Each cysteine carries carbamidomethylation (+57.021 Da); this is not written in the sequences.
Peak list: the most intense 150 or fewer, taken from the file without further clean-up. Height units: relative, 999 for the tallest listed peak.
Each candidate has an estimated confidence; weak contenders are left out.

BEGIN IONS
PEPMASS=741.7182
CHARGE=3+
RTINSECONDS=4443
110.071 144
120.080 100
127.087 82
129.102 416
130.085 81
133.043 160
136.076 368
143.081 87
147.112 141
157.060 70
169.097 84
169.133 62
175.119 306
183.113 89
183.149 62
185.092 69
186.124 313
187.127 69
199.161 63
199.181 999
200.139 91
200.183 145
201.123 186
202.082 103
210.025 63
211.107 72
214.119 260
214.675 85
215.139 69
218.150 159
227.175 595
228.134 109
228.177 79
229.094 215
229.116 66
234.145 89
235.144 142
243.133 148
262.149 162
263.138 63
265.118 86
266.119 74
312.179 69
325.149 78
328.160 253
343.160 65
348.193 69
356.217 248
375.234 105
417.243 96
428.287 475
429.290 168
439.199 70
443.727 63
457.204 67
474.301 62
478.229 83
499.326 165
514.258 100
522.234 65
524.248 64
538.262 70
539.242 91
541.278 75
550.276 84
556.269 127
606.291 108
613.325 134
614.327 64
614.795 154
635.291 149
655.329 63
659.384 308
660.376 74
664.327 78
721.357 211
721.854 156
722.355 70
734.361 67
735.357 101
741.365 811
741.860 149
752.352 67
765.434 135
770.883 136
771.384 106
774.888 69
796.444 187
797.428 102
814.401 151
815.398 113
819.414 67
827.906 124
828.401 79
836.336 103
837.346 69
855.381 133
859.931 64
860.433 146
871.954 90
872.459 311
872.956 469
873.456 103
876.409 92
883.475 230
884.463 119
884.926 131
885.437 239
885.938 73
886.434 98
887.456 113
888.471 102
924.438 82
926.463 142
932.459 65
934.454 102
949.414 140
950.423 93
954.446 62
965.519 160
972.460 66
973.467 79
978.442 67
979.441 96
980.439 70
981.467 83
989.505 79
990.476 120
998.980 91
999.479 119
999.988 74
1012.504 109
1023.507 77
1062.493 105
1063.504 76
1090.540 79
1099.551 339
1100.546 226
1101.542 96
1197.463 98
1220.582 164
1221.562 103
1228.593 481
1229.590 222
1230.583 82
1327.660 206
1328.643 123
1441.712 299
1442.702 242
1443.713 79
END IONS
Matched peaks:
175.119  y1+ +R
262.149  y2+ +S
375.234  y3+ +I
474.301  y4+ +V
659.384  y6+ +GQ
796.444  y7+ +H
883.475  y8+ +S
1099.551  y10+ +SE
550.276  y10++
1228.593  y11+ +E
614.795  y11++
541.278  y10-H2O++
606.291  y11-NH3++
110.071  H immonium
1100.546  y10+ M+1
1101.542  y10+ M+2
1229.590  y11+ M+1
1230.583  y11+ M+2
Best hit: IVEVNNVNIESESHGQVISR
Conf.: 0.90
Modified residues: none | Formula: C93H155N29O34 | Theoretical neutral mass: 2222.1291 Da | Bond coverage: 9 of 19 | From protein: PDZ domain-containing protein (DPMN_010109, A0A9D4S0R2) | Residues: 353-372 | Neutral mass: 2222.133 Da | Order not fixed by the main ion series: I1-I9, S11-E12, G15-Q16

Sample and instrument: Species: Dreissena rostriformis bugensis. Experimental condition: material: digestive gland. The peptides result from digestion with trypsin. Acquired on Q Exactive HF-X.